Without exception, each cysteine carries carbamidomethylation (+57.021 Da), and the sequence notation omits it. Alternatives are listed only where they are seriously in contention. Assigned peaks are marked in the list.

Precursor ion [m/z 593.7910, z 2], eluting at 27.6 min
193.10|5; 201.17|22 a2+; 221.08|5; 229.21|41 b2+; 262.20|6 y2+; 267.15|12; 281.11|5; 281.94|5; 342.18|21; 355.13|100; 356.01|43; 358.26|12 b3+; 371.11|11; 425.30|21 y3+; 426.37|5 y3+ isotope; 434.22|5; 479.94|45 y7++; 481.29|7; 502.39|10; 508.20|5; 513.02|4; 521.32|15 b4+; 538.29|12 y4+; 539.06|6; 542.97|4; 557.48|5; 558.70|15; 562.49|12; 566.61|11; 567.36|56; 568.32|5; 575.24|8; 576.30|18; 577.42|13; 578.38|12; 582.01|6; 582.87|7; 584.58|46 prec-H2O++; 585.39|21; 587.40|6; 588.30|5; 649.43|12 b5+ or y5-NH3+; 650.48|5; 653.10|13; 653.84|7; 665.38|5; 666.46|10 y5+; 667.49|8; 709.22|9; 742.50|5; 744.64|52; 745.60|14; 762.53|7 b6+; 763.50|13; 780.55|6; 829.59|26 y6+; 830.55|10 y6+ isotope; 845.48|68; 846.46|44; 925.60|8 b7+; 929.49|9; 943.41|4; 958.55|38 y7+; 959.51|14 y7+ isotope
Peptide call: DLEYQIYSR (0.99)
Formula: C53H79N13O18
Monoisotopic mass: 1185.5666 Da
Error: +0.7 ppm
Matched intensity: 33%
Backbone bonds with an ion: 6 of 8
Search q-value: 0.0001
Precursor neutral mass: 1185.567 Da
Residues the ladder does not order: D1-L2, S8-R9

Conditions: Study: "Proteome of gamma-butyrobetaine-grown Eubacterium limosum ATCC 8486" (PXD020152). The sample under study is from Eubacterium limosum. Sample details: strain: ATCC 8486; genome: CP019962.1; material: cells; treatment: gamma-butyrobetaine as growth substrate; dose: 50 mM; medium: defined anaerobic low salt medium. For digestion, trypsin was used. Instrument: Orbitrap Fusion. Expect fragment mass errors of up to 0.5 m/z.